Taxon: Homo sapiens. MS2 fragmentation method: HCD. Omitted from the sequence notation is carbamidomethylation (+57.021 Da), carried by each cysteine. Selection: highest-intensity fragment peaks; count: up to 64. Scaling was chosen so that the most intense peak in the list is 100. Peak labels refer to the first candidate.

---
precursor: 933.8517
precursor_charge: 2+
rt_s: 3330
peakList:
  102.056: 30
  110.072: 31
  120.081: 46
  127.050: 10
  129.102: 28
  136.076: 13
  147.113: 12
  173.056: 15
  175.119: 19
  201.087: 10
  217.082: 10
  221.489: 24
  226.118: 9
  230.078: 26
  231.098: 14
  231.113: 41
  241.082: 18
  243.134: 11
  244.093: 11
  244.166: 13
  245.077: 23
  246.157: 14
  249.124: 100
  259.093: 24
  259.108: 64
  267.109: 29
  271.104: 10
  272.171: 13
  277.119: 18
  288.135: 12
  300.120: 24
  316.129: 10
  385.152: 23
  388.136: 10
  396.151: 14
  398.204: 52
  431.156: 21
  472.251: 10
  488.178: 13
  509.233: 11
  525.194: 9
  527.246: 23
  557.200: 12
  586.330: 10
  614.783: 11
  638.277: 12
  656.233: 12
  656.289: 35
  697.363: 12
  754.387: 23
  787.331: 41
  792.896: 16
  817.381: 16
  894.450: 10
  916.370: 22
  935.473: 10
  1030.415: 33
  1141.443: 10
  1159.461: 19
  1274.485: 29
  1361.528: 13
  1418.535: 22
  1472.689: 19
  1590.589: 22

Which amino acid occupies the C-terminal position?
Leucine or isoleucine [L/I].

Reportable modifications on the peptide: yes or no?
None.

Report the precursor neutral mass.
1865.689 Da, i.e. (m/z − 1.00728) × 2.

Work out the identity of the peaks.
y_3 398.204, y_4 527.246, y_5 656.289, y_6 787.331, y_7 916.370, y_8 1030.415, y_9 1159.461, y_10 1274.485, y_11 1361.528, y_12 1418.535, y_14 1590.589, b_2 277.119, y_2-H2O 243.134, y_4-H2O 509.233, y_5-H2O 638.277, y_9-H2O 1141.443, b_2-H2O 259.108, b_3-H2O 316.129, b_4-H2O 431.156, b_5-H2O 488.178, a_1 102.056, a_2 249.124, int. GD 173.056, int. DE-CO 217.082, int. GDG 230.078, int. EE-CO 231.098, int. EE-H2O 241.082, int. EN 244.093, int. DE 245.077, int. EE 259.093, int. EH 267.109, int. EEH 396.151, int. EEHE 525.194, Imm-H 110.072, Imm-F 120.081

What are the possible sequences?
EFGDGSDENEMEEHEL
Conf.: confident

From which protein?
DnaJ homolog subfamily C member 21 (DNAJC21, Q5F1R6), residues 278 to 293.

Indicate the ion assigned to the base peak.
The annotation at m/z 249.124 is a_2, which stands for the first 2 residues (EF), charge 1+, minus CO.

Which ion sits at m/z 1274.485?
Peak at m/z 1274.485, assigned y_10: the last 10 residues (DENEMEEHEL), charge 1+.

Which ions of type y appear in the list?
y3, y4, y5, y6, y7, y8, y9, y10, y11, y12 and y14.